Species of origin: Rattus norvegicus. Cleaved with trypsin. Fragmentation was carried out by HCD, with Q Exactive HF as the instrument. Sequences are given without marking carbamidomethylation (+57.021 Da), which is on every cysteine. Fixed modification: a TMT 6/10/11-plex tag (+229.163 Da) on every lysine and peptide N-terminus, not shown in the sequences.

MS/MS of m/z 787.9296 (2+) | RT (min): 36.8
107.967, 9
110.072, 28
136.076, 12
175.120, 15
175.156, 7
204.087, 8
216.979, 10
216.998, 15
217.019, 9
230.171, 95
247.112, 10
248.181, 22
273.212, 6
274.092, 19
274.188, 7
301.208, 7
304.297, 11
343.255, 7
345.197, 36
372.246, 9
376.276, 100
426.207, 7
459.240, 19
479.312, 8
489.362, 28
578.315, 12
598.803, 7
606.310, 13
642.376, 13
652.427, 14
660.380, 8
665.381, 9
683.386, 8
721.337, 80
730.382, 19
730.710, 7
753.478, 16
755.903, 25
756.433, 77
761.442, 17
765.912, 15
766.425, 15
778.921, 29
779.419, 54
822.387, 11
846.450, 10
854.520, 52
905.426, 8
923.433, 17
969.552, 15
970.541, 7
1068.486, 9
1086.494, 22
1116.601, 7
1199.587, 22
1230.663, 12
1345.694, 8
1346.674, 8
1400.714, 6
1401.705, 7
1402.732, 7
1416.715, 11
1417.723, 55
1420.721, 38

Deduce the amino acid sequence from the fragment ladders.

The uncharged mass of the precursor at m/z 787.9296 (2+) is 1573.845 Da.

y ladder (C-terminus first), start = water + proton (19.018):
y1 376.276: +357.258 = K(+229.16)
y2 489.362: +113.086 = L/I
y3 652.427: +163.065 = Y
y4 753.478: +101.051 = T
y5 854.520: +101.042 = T
y6 969.552: +115.032 = D
y7 1116.601: +147.049 = F
y8 1230.663: +114.062 = N
Step from the last y ion to MH+: 344.19 = D with the terminal +229.16

With a proton (1.007) as the starting point, the b ladder from the N-terminus reads:
b1 345.197: +344.190 = D with the terminal +229.16
b2 459.240: +114.043 = N
b3 606.310: +147.070 = F
b4 721.337: +115.027 = D
b5 822.387: +101.050 = T
b6 923.433: +101.046 = T
b7 1086.494: +163.061 = Y
b8 1199.587: +113.093 = L/I
From the final b ion to the whole peptide (MH+ minus water): 357.25 = K(+229.16)

Sequence matched: DNFDTTYIK (theoretical mass 1573.839 Da). Telling L from I takes more than these masses.

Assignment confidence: confident, 99%
Marked peaks: {"136.08": "Imm-Y", "230.17": "whole tag", "345.20": "b1", "376.28": "y1", "459.24": "b2", "489.36": "y2", "578.32": "a3", "606.31": "b3", "652.43": "y3", "721.34": "b4", "753.48": "y4", "778.92": "parent-18^2", "779.42": "parent-17^2", "822.39": "b5", "854.52": "y5", "905.43": "b6-18", "923.43": "b6", "969.55": "y6", "1068.49": "b7-18", "1086.49": "b7", "1116.60": "y7", "1199.59": "b8", "1230.66": "y8"}